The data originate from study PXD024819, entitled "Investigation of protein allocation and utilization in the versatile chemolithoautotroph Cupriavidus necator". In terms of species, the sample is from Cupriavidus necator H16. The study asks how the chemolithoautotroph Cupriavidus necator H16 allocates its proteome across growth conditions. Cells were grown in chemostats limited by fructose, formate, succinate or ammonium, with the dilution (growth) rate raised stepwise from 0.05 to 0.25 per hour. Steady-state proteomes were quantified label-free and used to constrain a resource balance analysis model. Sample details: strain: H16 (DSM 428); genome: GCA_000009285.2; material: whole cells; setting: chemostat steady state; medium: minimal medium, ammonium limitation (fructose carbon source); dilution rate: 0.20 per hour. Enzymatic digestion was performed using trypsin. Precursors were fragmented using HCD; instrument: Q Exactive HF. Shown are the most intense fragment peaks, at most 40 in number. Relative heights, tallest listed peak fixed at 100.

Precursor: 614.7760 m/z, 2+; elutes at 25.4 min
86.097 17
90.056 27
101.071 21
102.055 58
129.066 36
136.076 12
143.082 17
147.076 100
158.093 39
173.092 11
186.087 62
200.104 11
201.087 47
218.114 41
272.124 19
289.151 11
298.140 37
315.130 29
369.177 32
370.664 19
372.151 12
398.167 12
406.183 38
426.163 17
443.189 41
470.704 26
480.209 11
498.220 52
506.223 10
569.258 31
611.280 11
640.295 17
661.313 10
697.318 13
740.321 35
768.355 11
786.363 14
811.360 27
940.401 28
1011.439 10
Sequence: NAEGAPAEAEAAGA - very high, 99%
Formula: C49H77N15O22
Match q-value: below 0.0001
From protein: Large ribosomal subunit protein uL10 (rplJ, Q0K604)
Species: Cupriavidus necator
Precursor neutral mass: 1227.537 Da
Fragment ions: 90.056 [y1] | 102.055 [E immonium] | 129.066 [y2-18] | 143.082 [internal AA] | 147.076 [y2] | 158.093 [a2] | 173.092 [internal AE-28] | 186.087 [b2] | 200.104 [y3-18] | 201.087 [internal AE] | 218.114 [y3] | 272.124 [internal AEA] | 289.151 [y4] | 298.140 [internal PAE] | 315.130 [b3] | 369.177 [internal APAE] | 372.151 [b4] | 426.163 [b5-17] | 443.189 [b5] | 498.220 [internal PAEAE] | 569.258 [internal PAEAEA] | 611.280 [b7] | 740.321 [b8] | 768.355 [y9-18] | 786.363 [y9] | 811.360 [b9] | 940.401 [b10] | 1011.439 [b11]